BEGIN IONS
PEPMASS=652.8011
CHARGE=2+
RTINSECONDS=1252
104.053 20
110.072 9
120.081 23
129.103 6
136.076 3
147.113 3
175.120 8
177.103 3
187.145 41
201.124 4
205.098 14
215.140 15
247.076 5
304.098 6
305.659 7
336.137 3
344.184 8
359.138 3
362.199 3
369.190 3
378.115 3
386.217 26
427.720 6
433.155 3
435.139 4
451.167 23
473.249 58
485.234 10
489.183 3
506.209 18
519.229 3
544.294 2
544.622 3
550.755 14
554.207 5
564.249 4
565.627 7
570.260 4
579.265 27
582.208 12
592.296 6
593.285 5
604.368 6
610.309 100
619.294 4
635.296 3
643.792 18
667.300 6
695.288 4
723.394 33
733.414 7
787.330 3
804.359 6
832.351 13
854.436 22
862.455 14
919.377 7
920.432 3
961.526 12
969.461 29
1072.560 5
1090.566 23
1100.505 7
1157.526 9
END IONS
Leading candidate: FGMDMIHSPNR
Confidence: near certain
PTMs: none; Formula: C55H85N17O16S2; Theoretical neutral mass: 1303.5802 Da; Precursor error: +5.7 ppm; Explained intensity: 73%; Bond coverage: 9 of 10; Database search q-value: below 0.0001; Protein's organism: Acididesulfobacillus acetoxydans; Observed mass: 1303.588 Da; Residues the ladder does not order: P9-N10
Assigned peaks:
y5 610.309
y4 473.249
y6 723.394
y8 969.461
y10(2+) 579.265
y3 386.217
immonium F 120.081
b4 451.167
y7 854.436
immonium M 104.053
precursor-H2O(2+) 643.792
y9(2+) 550.755
b2 205.098
b7 832.351
b5 582.208
y8(2+) 485.234
y10 1157.526
immonium H 110.072
y1 175.120
y5(2+) 305.659
b8 919.377
y9 1100.505
y5-H2O 592.296
internal GMD 304.098
a7 804.359
y7(2+) 427.720
a6 667.300
y5-NH3 593.285
internal MD 247.076
internal GMDM 435.139
b6 695.288
y10-H2O(2+) 570.260
b4-H2O 433.155
a2 177.103
b3 336.137
internal MDM 378.115
y3-NH3 369.190
y6(2+) 362.199
Apparently also in the isolation window: TIEVEEGTSLVK, 2+, precursor 652.85. Ions: y1 147.113, b2 215.140, b3 344.184, y6 604.368, y7 733.414, y8 862.455, y9 961.526, y10 1090.566

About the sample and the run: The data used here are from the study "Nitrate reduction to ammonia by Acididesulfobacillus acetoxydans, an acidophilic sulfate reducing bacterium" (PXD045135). Sample organism: Acididesulfobacillus acetoxydans. The sample: strain: DSM 29876; material: cells; medium: anoxic basal medium with glycerol and yeast extract; time: mid-exponential phase; treatment: nitrate as electron acceptor (20 mM nitrate). Enzyme: trypsin. The instrument was Orbitrap Exploris 480, and the fragmentation method was HCD.